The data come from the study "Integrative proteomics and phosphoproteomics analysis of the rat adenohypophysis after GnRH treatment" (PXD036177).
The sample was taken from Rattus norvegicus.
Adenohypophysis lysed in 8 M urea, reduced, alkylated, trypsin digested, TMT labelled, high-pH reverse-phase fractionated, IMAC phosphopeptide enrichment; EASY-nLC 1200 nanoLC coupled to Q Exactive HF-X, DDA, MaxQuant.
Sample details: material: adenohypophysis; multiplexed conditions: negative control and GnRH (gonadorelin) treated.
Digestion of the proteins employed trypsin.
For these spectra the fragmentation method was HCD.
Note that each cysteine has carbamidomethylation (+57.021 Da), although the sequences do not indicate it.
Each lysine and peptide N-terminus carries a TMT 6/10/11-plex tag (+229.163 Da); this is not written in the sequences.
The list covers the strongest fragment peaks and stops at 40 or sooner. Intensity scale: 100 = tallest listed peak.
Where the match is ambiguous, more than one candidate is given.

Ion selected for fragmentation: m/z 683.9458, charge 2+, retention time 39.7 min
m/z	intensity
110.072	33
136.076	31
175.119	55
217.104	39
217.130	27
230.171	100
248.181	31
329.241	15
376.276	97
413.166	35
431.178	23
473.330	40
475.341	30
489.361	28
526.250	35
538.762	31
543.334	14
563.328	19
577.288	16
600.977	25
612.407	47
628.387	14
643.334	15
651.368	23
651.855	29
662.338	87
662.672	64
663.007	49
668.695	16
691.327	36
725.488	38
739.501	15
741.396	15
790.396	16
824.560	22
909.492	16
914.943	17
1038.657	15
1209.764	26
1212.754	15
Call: VGIEHLLK
Chance of being right: 0.99
Elemental formula: C58[13C]8H113N13[15N]2O15
Calculated mass: 1365.8750 Da
Precursor neutral mass: 1365.877 Da
Peak labels: 376.276 = y1, 489.361 = y2, 739.501 = y4, 1038.657 = y7, 329.241 = b1, 628.387 = b4, 110.072 = imm. H, 230.171 = tag ion